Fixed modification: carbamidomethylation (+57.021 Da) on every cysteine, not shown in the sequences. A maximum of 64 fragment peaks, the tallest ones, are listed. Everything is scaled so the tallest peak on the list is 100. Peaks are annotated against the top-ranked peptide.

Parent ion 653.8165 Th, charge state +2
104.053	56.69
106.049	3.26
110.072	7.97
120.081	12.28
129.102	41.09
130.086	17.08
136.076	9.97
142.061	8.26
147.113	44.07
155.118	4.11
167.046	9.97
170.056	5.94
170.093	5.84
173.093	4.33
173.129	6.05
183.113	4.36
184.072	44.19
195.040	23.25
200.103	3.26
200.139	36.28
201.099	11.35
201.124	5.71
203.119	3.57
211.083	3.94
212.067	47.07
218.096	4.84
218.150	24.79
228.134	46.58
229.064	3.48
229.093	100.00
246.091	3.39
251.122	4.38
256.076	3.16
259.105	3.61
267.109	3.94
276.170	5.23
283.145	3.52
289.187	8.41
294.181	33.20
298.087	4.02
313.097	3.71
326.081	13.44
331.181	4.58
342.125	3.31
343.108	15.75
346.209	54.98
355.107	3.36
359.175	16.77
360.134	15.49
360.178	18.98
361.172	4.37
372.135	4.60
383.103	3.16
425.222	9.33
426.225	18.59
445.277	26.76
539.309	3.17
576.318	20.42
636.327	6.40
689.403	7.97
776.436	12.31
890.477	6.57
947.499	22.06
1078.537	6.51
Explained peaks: 147.113 -> y1, 218.150 -> y2, 289.187 -> y3, 346.209 -> y4, 445.277 -> y5, 576.318 -> y6, 689.403 -> y7, 776.436 -> y8, 890.477 -> y9, 947.499 -> y10, 1078.537 -> y11, 229.093 -> b2, 360.134 -> b3, 129.102 -> y1-H2O, 130.086 -> y1-NH3, 200.139 -> y2-H2O, 201.124 -> y2-NH3, 211.083 -> b2-H2O, 212.067 -> b2-NH3, 342.125 -> b3-H2O, 343.108 -> b3-NH3, 201.099 -> a2, 200.103 -> int(GAA), 218.096 -> int(NM-CO), 228.134 -> int(VGA), 246.091 -> int(NM), 259.105 -> int(GNS), 359.175 -> int(MVGA), 104.053 -> imm. M
Rank 1: NNMGNSLMVGAAK [99%]
Modified residues: none; Backbone bonds with an ion: 11 of 12; Observed mass: 1305.618 Da

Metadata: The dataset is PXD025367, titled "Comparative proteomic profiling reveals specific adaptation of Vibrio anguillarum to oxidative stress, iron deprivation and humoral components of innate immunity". The sample was taken from Vibrio anguillarum. The study examines how the fish pathogen Vibrio anguillarum adapts its proteome to conditions mimicking vibriosis: growth phase, oxidative stress, iron limitation and exposure to salmon serum (complement). Cell pellets and secretomes were profiled by label-free proteomics. Enzyme used for proteolysis: trypsin. Instrument: Q Exactive; fragmentation: HCD.